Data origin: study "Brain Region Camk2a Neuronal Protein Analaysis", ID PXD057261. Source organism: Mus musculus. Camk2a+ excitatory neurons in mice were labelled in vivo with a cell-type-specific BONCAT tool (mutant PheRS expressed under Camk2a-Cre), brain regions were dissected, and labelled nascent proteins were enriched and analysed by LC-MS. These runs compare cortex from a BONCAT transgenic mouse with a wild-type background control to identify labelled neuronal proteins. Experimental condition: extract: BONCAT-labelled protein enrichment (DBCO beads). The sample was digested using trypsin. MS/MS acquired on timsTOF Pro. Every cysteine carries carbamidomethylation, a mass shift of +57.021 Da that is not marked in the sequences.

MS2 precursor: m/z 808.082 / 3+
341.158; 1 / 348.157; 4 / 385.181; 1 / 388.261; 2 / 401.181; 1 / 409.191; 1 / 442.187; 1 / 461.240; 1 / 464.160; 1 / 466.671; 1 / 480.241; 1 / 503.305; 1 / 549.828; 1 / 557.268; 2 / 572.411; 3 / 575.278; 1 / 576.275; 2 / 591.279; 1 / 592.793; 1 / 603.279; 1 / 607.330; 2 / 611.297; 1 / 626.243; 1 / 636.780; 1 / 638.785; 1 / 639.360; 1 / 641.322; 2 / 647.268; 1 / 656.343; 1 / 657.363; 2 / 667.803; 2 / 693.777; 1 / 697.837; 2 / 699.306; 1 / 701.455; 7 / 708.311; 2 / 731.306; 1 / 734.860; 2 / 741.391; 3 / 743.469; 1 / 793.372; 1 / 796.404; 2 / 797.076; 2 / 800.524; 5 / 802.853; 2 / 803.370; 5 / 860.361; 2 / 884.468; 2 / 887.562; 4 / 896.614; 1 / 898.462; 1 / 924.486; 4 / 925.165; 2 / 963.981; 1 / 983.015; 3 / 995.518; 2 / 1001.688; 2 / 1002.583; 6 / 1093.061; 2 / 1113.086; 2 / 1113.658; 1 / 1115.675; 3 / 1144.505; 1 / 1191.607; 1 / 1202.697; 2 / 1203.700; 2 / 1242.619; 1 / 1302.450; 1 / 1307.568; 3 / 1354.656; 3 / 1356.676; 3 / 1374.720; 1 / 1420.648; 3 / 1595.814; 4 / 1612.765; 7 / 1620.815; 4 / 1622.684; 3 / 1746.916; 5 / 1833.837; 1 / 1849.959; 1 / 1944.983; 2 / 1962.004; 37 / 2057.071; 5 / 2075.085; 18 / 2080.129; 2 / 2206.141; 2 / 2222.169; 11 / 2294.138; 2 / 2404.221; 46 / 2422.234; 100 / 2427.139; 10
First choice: EAFLNTEDKGDSLDSVEALIKK
Match probability: 0.99
Runners-up: none
Theoretical neutral mass: 2421.2275 Da; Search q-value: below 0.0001; From protein: Spectrin alpha chain, non-erythrocytic 1 (Sptan1, P16546); Location: 1465-1486
What each peak is:
* 348.157 = b3
* 461.240 = b4
* 549.828 = y10-NH3²⁺
* 557.268 = b5-H2O
* 572.411 = y5
* 575.278 = b5
* 701.455 = y6
* 741.391 = y20³⁺
* 800.524 = y7
* 802.853 = b15-H2O²⁺
* 887.562 = y8
* 924.486 = y17²⁺
* 1002.583 = y9
* 1115.675 = y10
* 1202.697 = y11
* 1203.700 = y11 iso1
* 1307.568 = b12
* 1420.648 = b13
* 1746.916 = y16
* 1944.983 = y18-NH3
* 1962.004 = y18
* 2057.071 = y19-H2O
* 2075.085 = y19
* 2222.169 = y20
* 2422.234 = parent